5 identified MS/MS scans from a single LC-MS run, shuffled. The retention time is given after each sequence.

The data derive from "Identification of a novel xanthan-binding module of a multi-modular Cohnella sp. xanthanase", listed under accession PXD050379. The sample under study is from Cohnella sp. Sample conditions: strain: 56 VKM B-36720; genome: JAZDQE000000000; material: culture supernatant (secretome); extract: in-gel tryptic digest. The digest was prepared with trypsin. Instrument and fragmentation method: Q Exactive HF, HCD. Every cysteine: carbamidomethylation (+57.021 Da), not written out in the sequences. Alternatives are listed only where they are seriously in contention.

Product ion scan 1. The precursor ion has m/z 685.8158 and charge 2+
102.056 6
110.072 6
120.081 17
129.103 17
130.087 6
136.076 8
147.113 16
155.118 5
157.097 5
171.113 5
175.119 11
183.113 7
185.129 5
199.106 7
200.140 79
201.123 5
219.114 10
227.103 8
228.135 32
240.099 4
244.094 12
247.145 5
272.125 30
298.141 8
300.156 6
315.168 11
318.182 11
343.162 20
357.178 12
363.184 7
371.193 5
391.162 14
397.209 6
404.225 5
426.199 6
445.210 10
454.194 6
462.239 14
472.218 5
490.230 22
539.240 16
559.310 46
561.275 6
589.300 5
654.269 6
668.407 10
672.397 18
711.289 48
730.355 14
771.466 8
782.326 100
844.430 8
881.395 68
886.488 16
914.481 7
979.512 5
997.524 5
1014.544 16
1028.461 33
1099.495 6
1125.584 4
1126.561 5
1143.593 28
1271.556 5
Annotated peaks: 175.12 is y1, 539.24 is y4, 654.27 is y5, 711.29 is y6, 782.33 is y7, 881.40 is y8, 1028.46 is y9, 1099.50 is y10, 1271.56 is y12, 157.10 is b2, 272.13 is b3, 343.16 is b4, 490.23 is b5, 589.30 is b6, 472.22 is b5-H2O, 129.10 is a2, 315.17 is a4, 171.11 is int. VA, 219.11 is int. AF, 228.14 is int. VAG, 244.09 is int. GDA, 247.15 is int. FV, 318.18 is int. AFV, 391.16 is int. GDAF, 120.08 is F immonium
Candidates: {"VGDAFVAGDCFGR": "99%"}
Elution time: 46.4 minutes

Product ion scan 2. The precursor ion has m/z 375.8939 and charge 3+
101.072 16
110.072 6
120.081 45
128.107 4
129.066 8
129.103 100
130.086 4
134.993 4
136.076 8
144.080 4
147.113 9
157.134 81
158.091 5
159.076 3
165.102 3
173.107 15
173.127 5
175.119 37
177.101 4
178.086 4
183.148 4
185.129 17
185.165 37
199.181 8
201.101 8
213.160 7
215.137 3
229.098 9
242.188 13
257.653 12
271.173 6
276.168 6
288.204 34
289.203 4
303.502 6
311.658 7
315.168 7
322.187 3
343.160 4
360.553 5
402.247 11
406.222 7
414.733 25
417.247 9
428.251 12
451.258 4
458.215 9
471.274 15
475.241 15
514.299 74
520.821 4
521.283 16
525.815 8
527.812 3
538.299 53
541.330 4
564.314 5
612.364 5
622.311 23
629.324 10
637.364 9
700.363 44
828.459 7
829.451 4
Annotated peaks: 175.12 is y1, 288.20 is y2, 417.25 is y3, 514.30 is y4, 257.65 is y4^2, 629.32 is y5, 315.17 is y5^2, 700.36 is y6, 828.46 is y7, 414.73 is y7^2, 471.27 is y8^2, 527.81 is y9^2, 185.13 is b2, 158.09 is y1-NH3, 271.17 is y2-NH3, 406.22 is y7-NH3^2, 157.13 is a2, 242.19 is int. LK, 428.25 is int. LKAD
Candidates: {"ALLKADPELR": "99%"}
Elution time: 39.0 minutes

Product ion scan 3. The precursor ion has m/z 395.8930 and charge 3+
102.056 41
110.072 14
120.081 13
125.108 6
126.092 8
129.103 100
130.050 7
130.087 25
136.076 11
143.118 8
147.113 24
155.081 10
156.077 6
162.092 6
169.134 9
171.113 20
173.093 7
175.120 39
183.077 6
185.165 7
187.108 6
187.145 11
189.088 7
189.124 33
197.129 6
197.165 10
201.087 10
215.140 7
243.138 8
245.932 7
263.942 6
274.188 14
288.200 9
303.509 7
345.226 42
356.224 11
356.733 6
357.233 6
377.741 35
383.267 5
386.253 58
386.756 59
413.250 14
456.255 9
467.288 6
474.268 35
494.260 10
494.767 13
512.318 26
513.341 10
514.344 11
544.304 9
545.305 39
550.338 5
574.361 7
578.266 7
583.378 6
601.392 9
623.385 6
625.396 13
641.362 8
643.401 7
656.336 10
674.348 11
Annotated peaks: 175.12 is y1, 274.19 is y2, 345.23 is y3, 474.27 is y4, 545.31 is y5, 674.35 is y6, 413.25 is b4, 512.32 is b5, 641.36 is b6, 456.26 is y4-H2O, 656.34 is y6-H2O, 102.06 is E immonium
Candidates: {"NKLGVEAEAVR": "99%"}
Elution time: 32.1 minutes

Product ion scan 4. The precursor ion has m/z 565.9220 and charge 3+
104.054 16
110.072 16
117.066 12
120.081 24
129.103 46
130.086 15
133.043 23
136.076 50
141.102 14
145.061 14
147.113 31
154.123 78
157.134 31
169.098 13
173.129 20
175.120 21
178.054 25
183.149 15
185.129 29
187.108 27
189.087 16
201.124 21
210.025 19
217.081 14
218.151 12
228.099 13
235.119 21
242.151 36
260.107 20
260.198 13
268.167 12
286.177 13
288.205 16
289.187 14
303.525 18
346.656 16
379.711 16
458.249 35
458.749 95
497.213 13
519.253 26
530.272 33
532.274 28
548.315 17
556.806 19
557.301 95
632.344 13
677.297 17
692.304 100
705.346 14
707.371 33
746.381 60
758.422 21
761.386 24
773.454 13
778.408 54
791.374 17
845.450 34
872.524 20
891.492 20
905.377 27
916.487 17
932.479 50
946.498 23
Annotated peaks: 147.11 is y1, 218.15 is y2, 289.19 is y3, 532.27 is y5, 692.30 is y6, 346.66 is y6^2, 791.37 is y7, 677.30 is y11^2, 145.06 is b2, 905.38 is b8, 129.10 is y1-H2O, 130.09 is y1-NH3, 201.12 is y2-NH3, 228.10 is b3-H2O, 117.07 is a2, 497.21 is int. PHFD, 110.07 is H immonium, 120.08 is F immonium, 133.04 is C(cam) immonium, 136.08 is Y immonium
Candidates: {"GSTPHFDYVCNEAAK": "99%"}
Elution time: 37.9 minutes

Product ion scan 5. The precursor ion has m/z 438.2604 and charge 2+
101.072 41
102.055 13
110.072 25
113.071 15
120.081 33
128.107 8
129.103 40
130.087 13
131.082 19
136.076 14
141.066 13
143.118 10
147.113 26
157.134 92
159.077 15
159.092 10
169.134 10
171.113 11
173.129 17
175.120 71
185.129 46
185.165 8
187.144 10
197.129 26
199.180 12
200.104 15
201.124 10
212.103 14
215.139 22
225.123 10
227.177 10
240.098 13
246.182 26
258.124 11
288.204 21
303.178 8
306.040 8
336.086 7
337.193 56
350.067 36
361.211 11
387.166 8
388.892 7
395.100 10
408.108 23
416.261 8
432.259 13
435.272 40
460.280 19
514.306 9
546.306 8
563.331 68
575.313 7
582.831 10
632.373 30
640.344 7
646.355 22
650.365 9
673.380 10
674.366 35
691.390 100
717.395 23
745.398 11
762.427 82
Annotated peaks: 175.12 is y1, 288.20 is y2, 435.27 is y3, 563.33 is y4, 691.39 is y5, 762.43 is y6, 185.13 is b2, 546.31 is y4-NH3, 674.37 is y5-NH3, 745.40 is y6-NH3, 157.13 is a2, 200.10 is int. AQ, 101.07 is Q immonium, 120.08 is F immonium
Candidates: {"LAQQFLR": "99%"}
Elution time: 40.6 minutes